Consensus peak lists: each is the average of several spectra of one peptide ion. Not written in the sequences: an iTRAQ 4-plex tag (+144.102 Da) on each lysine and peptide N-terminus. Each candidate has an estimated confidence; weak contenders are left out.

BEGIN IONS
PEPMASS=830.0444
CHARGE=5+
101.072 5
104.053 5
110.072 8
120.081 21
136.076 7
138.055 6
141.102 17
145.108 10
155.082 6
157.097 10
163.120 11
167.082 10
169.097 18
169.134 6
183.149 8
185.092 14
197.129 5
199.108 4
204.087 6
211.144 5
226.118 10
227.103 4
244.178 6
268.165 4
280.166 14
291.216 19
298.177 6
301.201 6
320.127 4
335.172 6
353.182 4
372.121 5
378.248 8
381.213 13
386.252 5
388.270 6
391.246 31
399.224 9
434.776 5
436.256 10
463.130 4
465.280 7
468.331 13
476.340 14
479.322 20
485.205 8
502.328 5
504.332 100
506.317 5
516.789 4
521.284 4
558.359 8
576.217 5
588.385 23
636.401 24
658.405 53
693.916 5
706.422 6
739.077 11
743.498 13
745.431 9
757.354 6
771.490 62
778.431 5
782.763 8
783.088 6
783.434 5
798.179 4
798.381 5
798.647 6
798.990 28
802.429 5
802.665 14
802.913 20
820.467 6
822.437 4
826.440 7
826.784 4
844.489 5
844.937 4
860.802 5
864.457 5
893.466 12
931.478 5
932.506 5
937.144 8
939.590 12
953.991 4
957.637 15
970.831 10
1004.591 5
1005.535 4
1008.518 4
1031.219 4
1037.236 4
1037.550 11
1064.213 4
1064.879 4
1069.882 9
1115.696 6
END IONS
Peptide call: VFIPGLPAPSLTMSNMMPRPST[Phospho]PLDGVGTPKPLSK
How sure: 35%
Alternatives: VFIPGLPAPS[Phospho]LTMSNMMPRPSTPLDGVGTPKPLSK (25%); VFIPGLPAPSLTMS[Phospho]NMMPRPSTPLDGVGTPKPLSK (15%); VFIPGLPAPSLTMSNMMPRPS[Phospho]TPLDGVGTPKPLSK (15%)
Protein match: Anaphase-promoting complex subunit 1 (Anapc1, P53995)
Location: 509-543
Peaks accounted for, assuming the first:
imm M	104.053
imm F	120.081
internal-PA-CO	141.102
whole tag	145.108
internal-PG	155.082
internal-GV	157.097
internal-PS-H2O	167.082
internal-PA	169.097
internal-IP-CO	183.149
internal-PS	185.092
internal-TP	199.108
internal-IP	211.144
b1	244.178
internal-IPG	268.165
internal-PSL-H2O	280.166
y1	291.216
internal-PSL	298.177
internal-TMS	320.127
internal-PAPS	353.182
y2	378.248
b2	391.246
internal-PSLT	399.224
internal-PGLPA	436.256
a3	476.340
y6++	479.322
b3	504.332
y8++	558.359
y4	588.385
y10++	636.401
b5	658.405
y11++	693.916
y18+++	739.077
a6	743.498
b6	771.490
y19+++	782.763
y19+++ isotope	783.088
y19+++ 2nd isotope	783.434
y13++	798.990
y20+++	826.440
y20+++ isotope	826.784
y21+++	864.457
y22+++	893.466
y23+++	937.144
b8	939.590
y6	957.637
y24+++	970.831
y25+++	1008.518
y27+++	1069.882
y8	1115.696

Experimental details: Derived from Mus musculus. How were the ions fragmented? By HCD.